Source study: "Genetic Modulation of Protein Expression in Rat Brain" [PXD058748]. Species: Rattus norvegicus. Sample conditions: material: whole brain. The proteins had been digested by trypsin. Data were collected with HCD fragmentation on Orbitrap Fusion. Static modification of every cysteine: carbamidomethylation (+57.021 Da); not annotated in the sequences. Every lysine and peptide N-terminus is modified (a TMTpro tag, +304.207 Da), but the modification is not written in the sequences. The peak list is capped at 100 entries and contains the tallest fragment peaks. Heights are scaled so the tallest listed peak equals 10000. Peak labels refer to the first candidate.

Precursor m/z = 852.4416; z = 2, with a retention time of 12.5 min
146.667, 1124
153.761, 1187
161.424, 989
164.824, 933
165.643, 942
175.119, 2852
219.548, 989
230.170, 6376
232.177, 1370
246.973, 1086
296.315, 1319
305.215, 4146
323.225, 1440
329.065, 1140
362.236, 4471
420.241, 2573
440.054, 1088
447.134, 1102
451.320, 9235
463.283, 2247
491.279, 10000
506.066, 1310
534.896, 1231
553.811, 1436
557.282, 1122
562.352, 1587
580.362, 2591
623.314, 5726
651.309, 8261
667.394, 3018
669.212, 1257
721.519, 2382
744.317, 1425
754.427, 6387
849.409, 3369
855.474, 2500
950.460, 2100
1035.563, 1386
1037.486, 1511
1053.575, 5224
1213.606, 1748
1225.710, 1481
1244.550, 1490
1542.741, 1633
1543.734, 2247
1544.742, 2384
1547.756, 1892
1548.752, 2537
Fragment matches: 451.320 y1, 580.362 y2, 667.394 y3, 754.427 y4, 855.474 y5, 1053.575 y7, 1213.606 y8, 362.236 b1, 491.279 b2, 651.309 b3, 849.409 b5, 950.460 b6, 1037.486 b7, 562.352 y2-H2O, 1035.563 y7-H2O, 463.283 a2, 623.314 a3, 305.215 intact tag
Interpretation: GECPTTSSEK
ID confidence: secure, 99%
Competing matches: n/a
Molecular formula: C58[13C]14H120N14[15N]4O26S
Precursor error: -0.4 ppm
Explained intensity: 60%
Cleavages seen: 8 of 9
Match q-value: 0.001
Protein: Opioid growth factor receptor-like protein 1 (Ogfrl1, Q4KLH3)
Residues: 419-428
Species: Rattus norvegicus
Precursor neutral mass: 1702.869 Da
Residues the ladder does not order: P4-T5